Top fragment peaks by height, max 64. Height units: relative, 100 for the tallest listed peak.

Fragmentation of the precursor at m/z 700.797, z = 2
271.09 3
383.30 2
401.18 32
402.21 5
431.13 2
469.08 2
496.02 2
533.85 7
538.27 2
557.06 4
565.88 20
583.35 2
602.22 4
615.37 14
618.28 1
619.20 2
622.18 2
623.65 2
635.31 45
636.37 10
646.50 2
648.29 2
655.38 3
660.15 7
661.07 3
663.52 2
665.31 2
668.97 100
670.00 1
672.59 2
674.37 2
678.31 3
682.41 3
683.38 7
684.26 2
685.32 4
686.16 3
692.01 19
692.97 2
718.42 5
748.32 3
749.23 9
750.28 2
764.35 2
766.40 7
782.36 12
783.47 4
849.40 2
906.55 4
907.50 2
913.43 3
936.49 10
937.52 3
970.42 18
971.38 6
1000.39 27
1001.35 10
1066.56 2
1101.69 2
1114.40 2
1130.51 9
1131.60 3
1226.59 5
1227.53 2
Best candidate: GNVC[+57.0215]GMM[+15.9949]PHPER, 99%
Species: Staphylococcus aureus
Neutral mass: 1399.579 Da
Order not fixed by the main ion series: G1-N2, P10-E11
Peak labels: 271.09 b3, 401.18 y3, 402.21 y3 isotope, 431.13 b4, 538.27 y4, 565.88 y9++, 602.22 b6-NH3, 615.37 y10++, 619.20 b6, 635.31 y5, 636.37 y5 isotope, 692.01 precursor-H2O++, 748.32 b7-H2O, 749.23 b7-NH3, 750.28 b7-NH3 isotope, 764.35 y6-H2O, 766.40 b7, 782.36 y6, 783.47 y6 isotope, 913.43 y7, 970.42 y8, 971.38 y8 isotope, 1000.39 b9, 1001.35 b9 isotope, 1130.51 y9, 1131.60 y9 isotope, 1226.59 b11, 1227.53 b11 isotope

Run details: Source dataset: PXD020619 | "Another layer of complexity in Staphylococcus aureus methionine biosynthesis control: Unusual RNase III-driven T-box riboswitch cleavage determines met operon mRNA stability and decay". The biological source of the sample is Staphylococcus aureus subsp. aureus str. Newman. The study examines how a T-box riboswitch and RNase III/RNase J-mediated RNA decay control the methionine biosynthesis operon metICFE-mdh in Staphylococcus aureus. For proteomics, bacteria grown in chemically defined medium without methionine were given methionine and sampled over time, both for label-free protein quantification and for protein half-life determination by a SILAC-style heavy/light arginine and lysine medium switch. Conditions of this sample: strain: Newman; material: cells; medium: chemically defined medium without methionine; treatment: methionine addition after methionine deprivation; dose: 10 mM methionine; time: 60 min after methionine addition; method: Orbitrap Elite, label-free. Proteins were proteolysed with trypsin. Fragmentation method: CID. The fragment scans are low resolution (about ±0.5 m/z).